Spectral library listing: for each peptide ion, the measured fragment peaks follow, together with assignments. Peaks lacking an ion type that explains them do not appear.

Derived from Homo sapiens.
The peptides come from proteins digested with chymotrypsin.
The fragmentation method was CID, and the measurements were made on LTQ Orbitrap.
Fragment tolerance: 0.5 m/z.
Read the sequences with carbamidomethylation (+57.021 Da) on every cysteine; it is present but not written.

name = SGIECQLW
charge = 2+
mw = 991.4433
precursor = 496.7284
mz height Ion
159.13 2 imm. W
188.03 21 y1-NH3
205.05 25 y1
258.19 2 b3
318.22 8 y2
387.26 13 b4
446.21 7 y3
547.22 8 b5
589.37 2 y4-NH3
606.26 15 y4
607.29 1 y4 iso1
657.30 2 b6-H2O
675.27 14 b6
676.35 2 b6 iso1
735.35 2 y5
770.26 9 b7-H2O
788.35 100 b7
789.34 9 b7 iso1
Confidence: near certain, 99%